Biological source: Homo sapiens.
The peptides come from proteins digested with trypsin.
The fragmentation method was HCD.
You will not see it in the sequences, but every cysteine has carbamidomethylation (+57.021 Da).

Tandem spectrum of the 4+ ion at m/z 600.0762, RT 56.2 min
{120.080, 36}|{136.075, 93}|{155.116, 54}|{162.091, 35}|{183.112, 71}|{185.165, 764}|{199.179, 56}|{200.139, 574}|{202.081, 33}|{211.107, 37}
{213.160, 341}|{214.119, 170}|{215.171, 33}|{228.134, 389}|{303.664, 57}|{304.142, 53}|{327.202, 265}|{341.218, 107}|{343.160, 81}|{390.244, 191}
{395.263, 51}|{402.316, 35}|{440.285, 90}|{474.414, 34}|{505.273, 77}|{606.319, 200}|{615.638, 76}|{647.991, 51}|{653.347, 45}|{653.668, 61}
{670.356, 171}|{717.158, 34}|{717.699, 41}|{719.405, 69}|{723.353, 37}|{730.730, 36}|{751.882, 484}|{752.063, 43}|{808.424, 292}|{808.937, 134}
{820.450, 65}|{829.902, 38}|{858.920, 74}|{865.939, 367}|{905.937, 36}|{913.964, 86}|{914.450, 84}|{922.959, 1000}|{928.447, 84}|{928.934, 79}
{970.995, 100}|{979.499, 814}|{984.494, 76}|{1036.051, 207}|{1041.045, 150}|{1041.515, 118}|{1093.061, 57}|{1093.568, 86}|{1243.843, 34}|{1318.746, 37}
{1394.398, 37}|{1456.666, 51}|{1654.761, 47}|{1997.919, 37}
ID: IVNLLNDLYTRFDTLTDSRK
Certainty: very high, 99%
Other candidates: none
Molecular formula: C106H173N29O34
Monoisotopic mass: 2396.2700 Da
Error: +2.4 ppm
Intensity explained: 80%
Cleavages seen: 13 of 19
Taxon: Homo sapiens
Measured neutral mass: 2396.276 Da
Order not shown by the fragments: I1-V2, T10-D13, S18-K20
Annotation: 922.959 is y15^2; 979.499 is y16^2; 185.165 is a2; 200.139 is internal NL-CO; 751.882 is y12^2; 228.134 is internal NL; 865.939 is y14^2; 213.160 is b2; 808.424 is y13^2; 327.202 is b3; 1036.051 is y17^2; 606.319 is y5; 390.244 is y3; 670.356 is y11^2; 214.119 is internal VN; 341.218 is internal NLL; 970.995 is y16-NH3^2; 136.075 is immonium Y; 440.285 is b4; 913.964 is y15-H2O^2; 1093.568 is y18^2 M+1; 914.450 is y15-NH3^2; 343.160 is internal LND; 505.273 is y4; 615.638 is y15^3; 719.405 is y6; 820.450 is y7; 1093.061 is y18^2; 303.664 is y5^2; 120.080 is immonium F